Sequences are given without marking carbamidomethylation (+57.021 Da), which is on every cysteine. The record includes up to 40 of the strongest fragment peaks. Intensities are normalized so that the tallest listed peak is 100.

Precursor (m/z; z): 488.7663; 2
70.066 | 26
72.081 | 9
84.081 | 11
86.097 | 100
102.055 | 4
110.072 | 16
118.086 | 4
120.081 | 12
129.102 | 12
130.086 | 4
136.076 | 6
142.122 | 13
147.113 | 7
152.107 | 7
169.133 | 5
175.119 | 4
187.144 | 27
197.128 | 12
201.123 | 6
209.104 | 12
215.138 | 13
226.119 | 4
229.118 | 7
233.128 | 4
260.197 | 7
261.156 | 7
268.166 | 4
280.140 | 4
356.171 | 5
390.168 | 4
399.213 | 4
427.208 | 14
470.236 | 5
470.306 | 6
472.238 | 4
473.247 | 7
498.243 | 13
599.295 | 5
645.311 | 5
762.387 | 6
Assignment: LTAFAHAFV [90%]
PTMs: none; Formula: C48H69N11O11; Precursor error: +0.3 ppm; Matched intensity: 58%; Cleavages seen: 3 of 8; Species: Toxoplasma gondii; Measured neutral mass: 975.518 Da
Annotated peaks:
- Imm-V, 72.081
- Imm-L/I, 86.097
- Imm-H, 110.072
- y_1, 118.086
- Imm-F, 120.081
- a_2, 187.144
- b_2-H2O, 197.128
- internal AH, 209.104
- b_2, 215.138
- b_3-H2O, 268.166
- internal AHA, 280.140
- internal FAH, 356.171
- internal AFAH, 427.208
- y_4, 473.247
- y_7, 762.387

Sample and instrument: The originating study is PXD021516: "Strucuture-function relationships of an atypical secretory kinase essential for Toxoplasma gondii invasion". Organism of origin: Toxoplasma gondii GT1. The sample was digested using trypsin. The instrument in this experiment was Q Exactive Plus.